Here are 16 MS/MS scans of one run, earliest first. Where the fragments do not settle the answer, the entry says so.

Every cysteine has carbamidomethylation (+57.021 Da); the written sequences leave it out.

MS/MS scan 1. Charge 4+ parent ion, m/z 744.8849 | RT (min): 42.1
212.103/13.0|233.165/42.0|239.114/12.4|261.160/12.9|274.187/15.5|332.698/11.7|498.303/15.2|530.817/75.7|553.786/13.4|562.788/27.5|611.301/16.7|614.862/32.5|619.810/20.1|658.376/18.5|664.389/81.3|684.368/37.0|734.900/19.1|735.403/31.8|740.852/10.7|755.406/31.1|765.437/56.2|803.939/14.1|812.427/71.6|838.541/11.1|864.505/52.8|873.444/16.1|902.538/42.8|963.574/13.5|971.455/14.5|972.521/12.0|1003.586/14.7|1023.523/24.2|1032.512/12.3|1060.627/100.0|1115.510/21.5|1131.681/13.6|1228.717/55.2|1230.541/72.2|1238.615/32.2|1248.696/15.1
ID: RLLDADAGPNTGGMGAYSPAPVVTPALHAR selected as M+1
Reliability: 0.99
Molecular formula: C129H207N39O40S | Backbone bonds with an ion: 15 of 29 | From protein: Phosphoribosylamine--glycine ligase (purD, Q0KD60)
Ion assignments:
664.39	y6
332.70	y6^2+
765.44	y7 +T
864.51	y8 +V
963.57	y9 +V
1060.63	y10 +P
530.82	y10^2+
1228.72	y12 +PA
614.86	y12^2+
658.38	y13^2+ +S
803.94	y16^2+ +GAY
498.30	b4
684.37	b6 +AD
755.41	b7 +A
812.43	b8 +G
1023.52	b10 +PN
562.79	b11^2+ +T
1238.62	b13 +GG
619.81	b13^2+
553.79	b11-H2O^2+
611.30	b13-NH3^2+
740.85	b16-NH3^2+
212.10	int. PN

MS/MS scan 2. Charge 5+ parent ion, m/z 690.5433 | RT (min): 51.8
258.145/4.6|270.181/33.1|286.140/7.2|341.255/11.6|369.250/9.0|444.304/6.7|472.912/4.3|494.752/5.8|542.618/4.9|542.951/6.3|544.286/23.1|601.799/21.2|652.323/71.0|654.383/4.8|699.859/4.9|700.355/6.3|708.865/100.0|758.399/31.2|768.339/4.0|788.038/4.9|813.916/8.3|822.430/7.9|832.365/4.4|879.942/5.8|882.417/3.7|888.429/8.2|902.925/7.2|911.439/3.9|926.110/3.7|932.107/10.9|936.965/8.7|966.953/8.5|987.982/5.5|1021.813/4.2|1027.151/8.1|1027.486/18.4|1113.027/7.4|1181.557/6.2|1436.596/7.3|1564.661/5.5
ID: LGVVNGLMTTVHSYTN[Deamidated]DQVLTDVYHEDLRR selected as M+2
Reliability: 0.50
Not ruled out: LGVVN[Deamidated]GLMTTVHSYTNDQVLTDVYHEDLRR selected as M+2 0.40
From protein: Glyceraldehyde-3-phosphate dehydrogenase, plasmid (cbbGP, P50322)
Ion assignments for the first candidate:
444.30	y3 +LRR
494.75	y7^2+
544.29	y8^2+ +V
601.80	y9^2+ +D
652.32	y10^2+ +T
708.87	y11^2+ +L
472.91	y11^3+
758.40	y12^2+ +V
822.43	y13^2+ +Q
879.94	y14^2+ +D
987.98	y16^2+ +TN[Deamidated]
1113.03	y18^2+ +SY
1181.56	y19^2+ +H
788.04	y19^3+
888.43	y22^3+ +TTV
932.11	y23^3+ +M
270.18	b3 +LGV
369.25	b4 +V
699.86	y11-H2O^2+
700.36	y11-NH3^2+
813.92	y13-NH3^2+
341.26	a4

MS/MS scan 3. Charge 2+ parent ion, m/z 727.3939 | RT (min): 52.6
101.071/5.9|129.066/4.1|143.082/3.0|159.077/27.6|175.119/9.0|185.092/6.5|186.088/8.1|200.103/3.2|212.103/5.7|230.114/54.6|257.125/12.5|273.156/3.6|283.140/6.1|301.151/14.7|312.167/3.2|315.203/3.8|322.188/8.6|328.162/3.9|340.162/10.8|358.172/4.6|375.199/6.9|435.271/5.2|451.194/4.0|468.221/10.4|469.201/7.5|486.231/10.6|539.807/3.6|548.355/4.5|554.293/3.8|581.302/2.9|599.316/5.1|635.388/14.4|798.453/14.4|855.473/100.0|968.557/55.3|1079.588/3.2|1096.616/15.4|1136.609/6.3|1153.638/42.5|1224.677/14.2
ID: TGAAGQIGYSLLFR
Reliability: 0.99
Molecular formula: C66H104N18O19 | Backbone bonds with an ion: 12 of 13 | From protein: Malate dehydrogenase (mdh, Q0K8F5)
Ion assignments:
175.12	y1 +R
322.19	y2 +F
435.27	y3 +L
548.36	y4 +L
635.39	y5 +S
798.45	y6 +Y
855.47	y7 +G
968.56	y8 +I
1096.62	y9 +Q
1153.64	y10 +G
1224.68	y11 +A
159.08	b2 +TG
230.11	b3 +A
301.15	b4 +A
358.17	b5 +G
486.23	b6 +Q
599.32	b7 +I
1079.59	y9-NH3
539.81	y9-H2O^2+
1136.61	y10-NH3
212.10	b3-H2O
283.14	b4-H2O
340.16	b5-H2O
468.22	b6-H2O
469.20	b6-NH3
581.30	b7-H2O
273.16	a4
129.07	int. GA
143.08	int. AA
186.09	int. GQ
200.10	int. GAA
257.13	int. AGQ
328.16	int. AAGQ
101.07	Q immonium

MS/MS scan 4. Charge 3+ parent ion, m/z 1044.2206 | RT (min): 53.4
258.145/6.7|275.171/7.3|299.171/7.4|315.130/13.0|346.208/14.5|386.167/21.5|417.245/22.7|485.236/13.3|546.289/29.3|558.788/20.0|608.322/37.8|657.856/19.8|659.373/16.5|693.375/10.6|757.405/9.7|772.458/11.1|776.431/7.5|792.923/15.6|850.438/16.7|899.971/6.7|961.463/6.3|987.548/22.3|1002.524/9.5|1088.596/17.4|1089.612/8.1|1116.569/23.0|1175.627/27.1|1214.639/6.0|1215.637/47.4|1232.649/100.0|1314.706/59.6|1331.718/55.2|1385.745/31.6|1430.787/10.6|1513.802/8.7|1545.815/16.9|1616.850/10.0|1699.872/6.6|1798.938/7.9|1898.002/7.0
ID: ILVHPESPENVVAQADVVGSTSQLIEAAQK selected as M+1
Reliability: 0.99
Molecular formula: C136H225N37O47 | Backbone bonds with an ion: 20 of 29 | From protein: Quinolinate synthase (nadA, Q0K7A8)
Ion assignments:
275.17	y2 +QK
346.21	y3 +A
417.25	y4 +A
546.29	y5 +E
659.37	y6 +I
772.46	y7 +L
987.55	y9 +SQ
1088.60	y10 +T
1175.63	y11 +S
1232.65	y12 +G
1331.72	y13 +V
1430.79	y14 +V
1545.82	y15 +D
1616.85	y16 +A
776.43	b7
1002.52	b9 +PE
1116.57	b10 +N
558.79	b10^2+
1215.64	b11 +V
608.32	b11^2+
1314.71	b12 +V
657.86	b12^2+
1385.75	b13 +A
693.38	b13^2+
1513.80	b14 +Q
757.41	b14^2+
792.92	b15^2+ +A
1699.87	b16 +D
850.44	b16^2+
1798.94	b17 +V
899.97	b17^2+
1898.00	b18 +V
258.15	y2-NH3
1214.64	y12-H2O
299.17	int. VAQ
315.13	int. QAD
386.17	int. AQAD

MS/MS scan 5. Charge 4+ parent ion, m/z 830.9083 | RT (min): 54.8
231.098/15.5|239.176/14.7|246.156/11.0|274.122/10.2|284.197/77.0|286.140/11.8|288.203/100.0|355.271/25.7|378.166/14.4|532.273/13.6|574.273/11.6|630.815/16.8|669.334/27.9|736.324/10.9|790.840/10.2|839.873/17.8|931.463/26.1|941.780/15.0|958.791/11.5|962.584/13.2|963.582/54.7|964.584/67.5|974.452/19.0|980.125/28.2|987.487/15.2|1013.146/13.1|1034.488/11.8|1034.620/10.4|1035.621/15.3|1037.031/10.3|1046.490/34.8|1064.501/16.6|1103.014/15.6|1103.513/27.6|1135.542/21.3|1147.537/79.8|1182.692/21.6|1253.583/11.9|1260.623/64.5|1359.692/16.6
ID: LGLVN[Deamidated]GLM[Oxidation]TTVHSYTNDQVLTDVYHEDLR
Reliability: 0.90
Molecular formula: C144H226N38O50S | Backbone bonds with an ion: 13 of 28 | From protein: Glyceraldehyde-3-phosphate dehydrogenase, chromosomal (cbbGC, P50321)
Ion assignments:
288.20	y2 +LR
532.27	y4 +ED
669.33	y5 +H
931.46	y7 +VY
1046.49	y8 +D
1147.54	y9 +T
574.27	y9^2+
1260.62	y10 +L
630.82	y10^2+
1359.69	y11 +V
1034.49	y17^2+
1103.01	y18^2+ +H
941.78	y24^3+
980.13	y25^3+ +N[Deamidated]
1013.15	y26^3+ +V
284.20	b3 +LGL
286.14	int. N[Deamidated]GL
378.17	int. DVY
1103.51	y18^2+ M+1

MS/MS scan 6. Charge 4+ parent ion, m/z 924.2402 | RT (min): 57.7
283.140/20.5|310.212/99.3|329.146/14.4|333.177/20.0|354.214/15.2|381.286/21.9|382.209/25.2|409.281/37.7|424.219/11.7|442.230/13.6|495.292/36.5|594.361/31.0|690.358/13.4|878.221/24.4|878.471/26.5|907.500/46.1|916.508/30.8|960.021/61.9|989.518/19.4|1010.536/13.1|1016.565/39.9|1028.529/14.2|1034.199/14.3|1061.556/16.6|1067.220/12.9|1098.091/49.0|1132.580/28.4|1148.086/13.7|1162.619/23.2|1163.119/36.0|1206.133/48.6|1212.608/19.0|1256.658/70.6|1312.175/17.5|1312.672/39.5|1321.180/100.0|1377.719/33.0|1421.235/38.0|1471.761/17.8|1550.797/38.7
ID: GQPVLVGTTSIETSEYLSGLLDREQLPHQVLN[Deamidated]AK
Reliability: 0.95
Molecular formula: C162H265N43O55 | Backbone bonds with an ion: 17 of 33 | From protein: Protein translocase subunit SecA (secA, Q0K6N3)
Ion assignments:
333.18	y3 +N[Deamidated]AK
907.50	y8
916.51	y16^2+
960.02	y17^2+ +S
1016.57	y18^2+ +L
1098.09	y19^2+ +Y
1162.62	y20^2+ +E
1206.13	y21^2+ +S
1256.66	y22^2+ +T
1321.18	y23^2+ +E
1377.72	y24^2+ +I
1421.24	y25^2+ +S
1471.76	y26^2+ +T
1550.80	y28^2+ +GT
1034.20	y28^3+
1067.22	y29^3+ +V
283.14	b3 +GQP
382.21	b4 +V
495.29	b5 +L
594.36	b6 +V
1312.18	y23-H2O^2+
1312.67	y23-NH3^2+
354.21	a4
310.21	int. PVL
409.28	int. PVLV
690.36	int. PHQVLN[Deamidated]
1163.12	y20^2+ M+1

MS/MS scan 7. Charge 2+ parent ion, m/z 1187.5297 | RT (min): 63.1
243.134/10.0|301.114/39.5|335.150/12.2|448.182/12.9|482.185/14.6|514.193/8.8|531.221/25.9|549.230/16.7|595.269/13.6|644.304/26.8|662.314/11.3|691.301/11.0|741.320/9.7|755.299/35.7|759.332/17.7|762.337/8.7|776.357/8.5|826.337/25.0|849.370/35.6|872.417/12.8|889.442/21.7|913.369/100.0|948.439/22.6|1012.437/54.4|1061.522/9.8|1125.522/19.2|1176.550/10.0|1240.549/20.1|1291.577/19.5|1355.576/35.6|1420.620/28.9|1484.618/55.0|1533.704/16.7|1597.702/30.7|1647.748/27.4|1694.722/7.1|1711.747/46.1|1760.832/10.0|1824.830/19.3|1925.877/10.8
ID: DGQFTLNLEDDIVSACLM[Oxidation]CR selected as M+1
Reliability: 0.99
Molecular formula: C97H157N27O36S3 | Backbone bonds with an ion: 16 of 19 | From protein: NAD(P) transhydrogenase subunit alpha part 1 (pntAa3, Q0K718)
Ion assignments:
335.15	y2 +CR
482.19	y3 +M[Oxidation]
595.27	y4 +L
755.30	y5 +C
826.34	y6 +A
913.37	y7 +S
1012.44	y8 +V
1125.52	y9 +I
1240.55	y10 +D
1355.58	y11 +D
1484.62	y12 +E
1597.70	y13 +L
1711.75	y14 +N
1824.83	y15 +L
1925.88	y16 +T
301.11	b3 +DGQ
448.18	b4 +F
549.23	b5 +T
662.31	b6 +L
776.36	b7 +N
889.44	b8 +L
691.30	y5-CH4SO
762.34	y6-CH4SO
849.37	y7-CH4SO
948.44	y8-CH4SO
1061.52	y9-CH4SO
1176.55	y10-CH4SO
1291.58	y11-CH4SO
1420.62	y12-CH4SO
1533.70	y13-CH4SO
1647.75	y14-CH4SO
1694.72	y14-NH3
1760.83	y15-CH4SO
531.22	b5-H2O
644.30	b6-H2O
759.33	b7-NH3
872.42	b8-NH3
243.13	int. LE

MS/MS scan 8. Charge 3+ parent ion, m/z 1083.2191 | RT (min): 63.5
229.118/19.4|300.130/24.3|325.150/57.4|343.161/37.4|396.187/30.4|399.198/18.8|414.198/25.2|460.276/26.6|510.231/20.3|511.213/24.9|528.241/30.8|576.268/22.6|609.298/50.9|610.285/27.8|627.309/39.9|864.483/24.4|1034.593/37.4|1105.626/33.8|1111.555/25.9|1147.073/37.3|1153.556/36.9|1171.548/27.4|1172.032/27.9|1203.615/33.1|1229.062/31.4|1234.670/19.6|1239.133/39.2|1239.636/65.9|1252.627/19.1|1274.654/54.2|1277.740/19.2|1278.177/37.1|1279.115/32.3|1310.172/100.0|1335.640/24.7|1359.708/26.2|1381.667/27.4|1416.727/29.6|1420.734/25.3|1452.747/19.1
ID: EVNANVAAALAAAGVEADKVEVGNIM[Oxidation]FDLEAK selected as M+2
Reliability: 0.90
Molecular formula: C140H229N37O49S | Backbone bonds with an ion: 14 of 31 | From protein: Polyribonucleotide nucleotidyltransferase (pnp, Q0KCT4)
Ion assignments:
460.28	y4
1153.56	y10
1252.63	y11 +V
1381.67	y12 +E
1111.56	y21^2+
1147.07	y22^2+ +A
1203.62	y23^2+ +L
1239.13	y24^2+ +A
1274.65	y25^2+ +A
1310.17	y26^2+ +A
1359.71	y27^2+ +V
1416.73	y28^2+ +N
229.12	b2 +EV
343.16	b3 +N
414.20	b4 +A
528.24	b5 +N
627.31	b6 +V
1278.18	y26-CH4SO^2+
325.15	b3-H2O
396.19	b4-H2O
510.23	b5-H2O
511.21	b5-NH3
609.30	b6-H2O
610.29	b6-NH3
300.13	int. NAN
399.20	int. VNAN
1239.64	y24^2+ M+1

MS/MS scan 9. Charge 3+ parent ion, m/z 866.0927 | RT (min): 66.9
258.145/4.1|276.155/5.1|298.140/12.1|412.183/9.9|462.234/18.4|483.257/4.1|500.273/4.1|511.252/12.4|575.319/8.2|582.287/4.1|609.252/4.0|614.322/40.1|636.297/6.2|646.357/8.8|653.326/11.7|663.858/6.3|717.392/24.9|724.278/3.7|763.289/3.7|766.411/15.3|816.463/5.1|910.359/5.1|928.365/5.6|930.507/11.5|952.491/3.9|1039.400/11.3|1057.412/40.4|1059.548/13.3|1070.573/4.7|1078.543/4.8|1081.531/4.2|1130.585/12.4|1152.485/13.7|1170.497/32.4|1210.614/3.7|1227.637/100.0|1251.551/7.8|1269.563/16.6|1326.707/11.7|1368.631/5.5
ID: TGYTGEDGFELVVPAENVAAIWEK selected as M+1
Reliability: 0.99
Molecular formula: C118H175N27O39 | Backbone bonds with an ion: 16 of 23 | From protein: Aminomethyltransferase (gcvT, Q0K5P5)
Ion assignments:
276.16	y2 +EK
462.23	y3 +W
575.32	y4 +I
646.36	y5 +A
717.39	y6 +A
816.46	y7 +V
930.51	y8 +N
1059.55	y9 +E
1130.59	y10 +A
1227.64	y11 +P
614.32	y11^2+
1326.71	y12 +V
663.86	y12^2+
609.25	b6
724.28	b7 +D
928.37	b9 +GF
1057.41	b10 +E
1170.50	b11 +L
1269.56	b12 +V
1368.63	b13 +V
258.15	y2-H2O
1210.61	y11-NH3
763.29	b8-H2O
910.36	b9-H2O
1039.40	b10-H2O
1152.49	b11-H2O
1251.55	b12-H2O
298.14	int. PAE
412.18	int. PAEN
511.25	int. PAENV
582.29	int. PAENVA

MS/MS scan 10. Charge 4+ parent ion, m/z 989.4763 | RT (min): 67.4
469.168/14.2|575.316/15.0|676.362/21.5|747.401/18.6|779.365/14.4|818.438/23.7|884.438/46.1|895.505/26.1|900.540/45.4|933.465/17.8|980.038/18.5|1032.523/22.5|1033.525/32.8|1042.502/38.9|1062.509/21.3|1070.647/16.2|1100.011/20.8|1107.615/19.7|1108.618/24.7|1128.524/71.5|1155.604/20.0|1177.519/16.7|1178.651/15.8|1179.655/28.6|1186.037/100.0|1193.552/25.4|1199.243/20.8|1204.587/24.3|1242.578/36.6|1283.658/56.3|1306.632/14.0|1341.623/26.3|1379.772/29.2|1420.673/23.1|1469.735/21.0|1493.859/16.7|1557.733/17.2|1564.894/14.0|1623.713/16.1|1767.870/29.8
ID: MNINVGIHYLGAWLDGN[Deamidated]GCVPIHNLMEDAATAEISR selected as M+2
Reliability: 0.90
Molecular formula: C171H266N48O54S3 | Backbone bonds with an ion: 17 of 35 | From protein: Malate synthase (aceB, Q0K9K7)
Ion assignments:
575.32	y5
676.36	y6 +T
747.40	y7 +A
818.44	y8 +A
933.47	y9 +D
1062.51	y10 +E
1193.55	y11 +M
1306.63	y12 +L
1420.67	y13 +N
1557.73	y14 +H
779.37	y14^2+
1767.87	y16 +PI
884.44	y16^2+
1100.01	y20^2+
1128.52	y21^2+ +G
1186.04	y22^2+ +D
1242.58	y23^2+ +L
1155.60	b10
1283.66	b12 +GA
1469.74	b13 +W
1177.52	y22-NH3^2+

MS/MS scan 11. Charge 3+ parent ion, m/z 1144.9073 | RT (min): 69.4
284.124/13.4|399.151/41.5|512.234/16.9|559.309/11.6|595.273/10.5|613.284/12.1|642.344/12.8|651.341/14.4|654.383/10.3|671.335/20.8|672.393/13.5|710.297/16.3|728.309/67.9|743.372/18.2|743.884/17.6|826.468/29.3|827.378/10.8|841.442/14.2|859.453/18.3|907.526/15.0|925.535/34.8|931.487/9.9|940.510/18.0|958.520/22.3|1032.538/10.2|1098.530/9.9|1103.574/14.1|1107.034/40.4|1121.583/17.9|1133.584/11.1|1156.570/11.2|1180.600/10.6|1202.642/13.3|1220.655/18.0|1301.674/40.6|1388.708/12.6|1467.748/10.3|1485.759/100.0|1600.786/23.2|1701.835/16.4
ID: TGSITSIQAVYVPADDLTDPSPATTFLHLDSTV
Reliability: 0.90
Molecular formula: C152H238N36O54 | Backbone bonds with an ion: 13 of 32 | From protein: ATP synthase subunit beta (atpD, Q0K5M7)
Ion assignments:
671.34	y6
931.49	y8 +FL
1032.54	y9 +T
1133.58	y10 +T
1301.67	y12 +PA
651.34	y12^2+
1388.71	y13 +S
1485.76	y14 +P
1600.79	y15 +D
1701.84	y16 +T
1107.03	y21^2+
1156.57	y22^2+ +V
859.45	b9
958.52	b10 +V
1121.58	b11 +Y
1220.66	b12 +V
1467.75	y14-H2O
642.34	b7-H2O
841.44	b9-H2O
940.51	b10-H2O
1103.57	b11-H2O
1202.64	b12-H2O
284.12	int. PAD
399.15	int. PADD
512.23	int. PADDL
613.28	int. PADDLT

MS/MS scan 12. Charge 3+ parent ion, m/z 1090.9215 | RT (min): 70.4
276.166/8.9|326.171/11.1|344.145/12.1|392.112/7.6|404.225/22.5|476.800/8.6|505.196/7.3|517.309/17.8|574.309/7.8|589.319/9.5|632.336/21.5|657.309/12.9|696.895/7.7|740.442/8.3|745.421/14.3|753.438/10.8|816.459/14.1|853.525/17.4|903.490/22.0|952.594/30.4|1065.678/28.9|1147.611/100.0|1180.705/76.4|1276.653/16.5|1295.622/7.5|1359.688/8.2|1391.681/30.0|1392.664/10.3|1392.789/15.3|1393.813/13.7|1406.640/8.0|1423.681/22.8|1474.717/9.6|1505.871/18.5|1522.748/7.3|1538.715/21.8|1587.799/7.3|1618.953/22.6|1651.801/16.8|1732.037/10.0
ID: RVALAQTLVLDPDIILM[Oxidation]DEPFSALDIQTR selected as M+1
Reliability: 0.99
Molecular formula: C145H241N37O46S | Backbone bonds with an ion: 19 of 28 | From protein: ABC transporter ATP-binding protein (H16_A2382, Q0K944)
Ion assignments:
276.17	y2 +TR
404.23	y3 +Q
517.31	y4 +I
632.34	y5 +D
745.42	y6 +L
816.46	y7 +A
903.49	y8 +S
1147.61	y10 +PF
574.31	y10^2+
1276.65	y11 +E
1391.68	y12 +D
1538.72	y13 +M[Oxidation]
1651.80	y14 +L
740.44	b7
853.53	b8 +L
952.59	b9 +V
476.80	b9^2+
1065.68	b10 +L
1180.71	b11 +D
1392.79	b13 +PD
696.90	b13^2+
1505.87	b14 +I
753.44	b14^2+
1618.95	b15 +I
1732.04	b16 +L
1474.72	y13-CH4SO
1587.80	y14-CH4SO
326.17	int. LDP
392.11	int. M[Oxidation]DE
505.20	int. LM[Oxidation]DE

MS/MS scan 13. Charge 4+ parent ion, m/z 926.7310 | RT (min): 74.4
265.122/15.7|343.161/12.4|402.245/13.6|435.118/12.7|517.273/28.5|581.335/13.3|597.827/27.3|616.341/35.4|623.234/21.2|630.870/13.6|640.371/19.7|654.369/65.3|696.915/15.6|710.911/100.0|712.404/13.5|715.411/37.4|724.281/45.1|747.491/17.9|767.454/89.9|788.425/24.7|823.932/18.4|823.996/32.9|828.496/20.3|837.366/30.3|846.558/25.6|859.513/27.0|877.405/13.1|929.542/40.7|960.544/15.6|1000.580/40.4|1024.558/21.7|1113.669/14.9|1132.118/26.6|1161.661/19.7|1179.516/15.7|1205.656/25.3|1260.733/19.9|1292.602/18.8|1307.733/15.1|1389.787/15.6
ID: RLGKPEDLDGLLLLLASDQSQFIN[Deamidated]GAVITADDGM[Oxidation]V selected as M+2
Reliability: 0.90
Molecular formula: C161H265N41O56S | Backbone bonds with an ion: 14 of 34 | From protein: SDR family oxidoreductase (H16_A1325, Q0KC06)
Ion assignments:
265.12	y2 +M[Oxidation]V
623.23	y6
724.28	y7 +T
837.37	y8 +I
1179.52	y12
1292.60	y13 +I
597.83	b11^2+
1307.73	b12 +L
654.37	b12^2+
710.91	b13^2+ +L
767.45	b14^2+ +L
824.00	b15^2+ +L
859.51	b16^2+ +A
960.54	b18^2+ +SD
1132.12	b21^2+ +QSQ
1205.66	b22^2+ +F
343.16	int. N[Deamidated]GAV
435.12	int. DDGM[Oxidation]

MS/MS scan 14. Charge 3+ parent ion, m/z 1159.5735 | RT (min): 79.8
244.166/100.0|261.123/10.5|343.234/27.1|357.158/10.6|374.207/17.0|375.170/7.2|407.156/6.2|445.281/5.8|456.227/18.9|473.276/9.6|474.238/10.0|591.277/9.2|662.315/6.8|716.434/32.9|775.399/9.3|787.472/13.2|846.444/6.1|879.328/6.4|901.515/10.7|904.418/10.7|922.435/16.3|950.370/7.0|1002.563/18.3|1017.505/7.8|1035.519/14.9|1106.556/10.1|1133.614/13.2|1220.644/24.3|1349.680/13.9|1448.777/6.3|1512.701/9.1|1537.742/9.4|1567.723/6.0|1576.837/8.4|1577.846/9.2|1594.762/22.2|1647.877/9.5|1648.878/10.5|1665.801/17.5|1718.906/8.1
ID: AAMTVYDGLIAGSFDIAIAGGMESMTNAPYLVPK selected as M+2
Reliability: 0.99
Molecular formula: C155H244N36O48S3 | Backbone bonds with an ion: 18 of 33 | From protein: Acetyl-CoA C-acyltransferase (H16_A0170, Q0KF99)
Ion assignments:
244.17	y2 +PK
343.23	y3 +V
716.43	y6 +PYL
787.47	y7 +A
901.52	y8 +N
1002.56	y9 +T
1133.61	y10 +M
1220.64	y11 +S
1349.68	y12 +E
1537.74	y14 +GM
1594.76	y15 +G
1665.80	y16 +A
375.17	b4
474.24	b5 +V
922.44	b9
1035.52	b10 +I
1106.56	b11 +A
1512.70	b15
357.16	b4-H2O
456.23	b5-H2O
904.42	b9-H2O
1017.51	b10-H2O
261.12	int. PY
374.21	int. PYL
407.16	int. GSFD
473.28	int. PYLV

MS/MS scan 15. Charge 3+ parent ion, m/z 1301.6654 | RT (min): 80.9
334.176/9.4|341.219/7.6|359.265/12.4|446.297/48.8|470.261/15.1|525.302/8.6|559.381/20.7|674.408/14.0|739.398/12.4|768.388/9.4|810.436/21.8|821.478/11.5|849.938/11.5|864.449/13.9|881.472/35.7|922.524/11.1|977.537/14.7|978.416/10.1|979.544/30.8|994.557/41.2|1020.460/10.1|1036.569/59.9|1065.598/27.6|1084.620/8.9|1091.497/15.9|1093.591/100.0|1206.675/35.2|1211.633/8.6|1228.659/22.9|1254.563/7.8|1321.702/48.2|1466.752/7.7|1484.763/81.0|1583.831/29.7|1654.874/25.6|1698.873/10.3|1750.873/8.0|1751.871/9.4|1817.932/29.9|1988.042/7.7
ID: LLNEPTAAAIAYGLDNASEGIYAVYDLGGGTFDISVLK selected as M+1
Reliability: 0.99
Molecular formula: C177H273N41O58 | Backbone bonds with an ion: 25 of 37 | From protein: Chaperone protein HscA homolog (hscA, Q0KCG7)
Ion assignments:
359.27	y3 +VLK
446.30	y4 +S
559.38	y5 +I
674.41	y6 +D
821.48	y7 +F
922.52	y8 +T
979.54	y9 +G
1036.57	y10 +G
1093.59	y11 +G
1206.68	y12 +L
1321.70	y13 +D
1484.76	y14 +Y
1583.83	y15 +V
1654.87	y16 +A
1817.93	y17 +Y
1988.04	y19 +GI
341.22	b3 +LLN
470.26	b4 +E
739.40	b7 +PTA
810.44	b8 +A
881.47	b9 +A
994.56	b10 +I
1065.60	b11 +A
1228.66	b12 +Y
1698.87	b17
1466.75	y14-H2O
864.45	b9-NH3
977.54	b10-NH3
1211.63	b12-NH3
334.18	int. YGL
525.30	int. PTAAAI

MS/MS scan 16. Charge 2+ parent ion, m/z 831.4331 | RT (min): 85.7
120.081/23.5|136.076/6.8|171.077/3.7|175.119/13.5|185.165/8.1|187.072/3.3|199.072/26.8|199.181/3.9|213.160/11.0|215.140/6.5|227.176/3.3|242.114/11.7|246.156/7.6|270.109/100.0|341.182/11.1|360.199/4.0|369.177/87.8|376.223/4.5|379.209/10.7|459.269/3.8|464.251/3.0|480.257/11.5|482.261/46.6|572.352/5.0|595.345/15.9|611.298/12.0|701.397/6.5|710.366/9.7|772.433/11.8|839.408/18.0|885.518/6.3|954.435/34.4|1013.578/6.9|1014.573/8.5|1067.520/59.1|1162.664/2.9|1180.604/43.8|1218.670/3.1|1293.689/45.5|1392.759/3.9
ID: [Delta:H(2)C(2)]-DGAVLILDEVMTGFR
Reliability: 0.85
Backbone bonds with an ion: 12 of 14 | From protein: Glutamate-1-semialdehyde 2,1-aminomutase (hemL, Q0KDN9)
Ion assignments:
175.12	y1 +R
379.21	y3 +GF
480.26	y4 +T
611.30	y5 +M
710.37	y6 +V
839.41	y7 +E
954.44	y8 +D
1067.52	y9 +L
1180.60	y10 +I
1293.69	y11 +L
1392.76	y12 +V
199.07	b2 +[Delta:H(2)C(2)]-DG
270.11	b3 +A
369.18	b4 +V
482.26	b5 +L
595.35	b6 +I
464.25	b5-H2O
171.08	a2
242.11	a3
341.18	a4
185.17	int. VL-CO
199.18	int. LI-CO
213.16	int. VL
227.18	int. LI
120.08	F immonium

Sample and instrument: The sample derives from Cupriavidus necator H16. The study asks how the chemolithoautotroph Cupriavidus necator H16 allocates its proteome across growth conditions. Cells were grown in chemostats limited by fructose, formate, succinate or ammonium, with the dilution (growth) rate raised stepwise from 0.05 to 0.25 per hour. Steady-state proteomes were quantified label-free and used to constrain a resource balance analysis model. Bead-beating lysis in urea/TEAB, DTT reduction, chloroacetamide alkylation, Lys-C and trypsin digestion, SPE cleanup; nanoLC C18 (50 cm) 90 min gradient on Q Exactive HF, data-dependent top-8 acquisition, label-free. Sample details: strain: H16 (DSM 428); genome: GCA_000009285.2; material: whole cells; setting: chemostat steady state; medium: minimal medium, ammonium limitation (fructose carbon source); dilution rate: 0.25 per hour. The proteins underwent trypsin digestion. Measured on Q Exactive HF (HCD).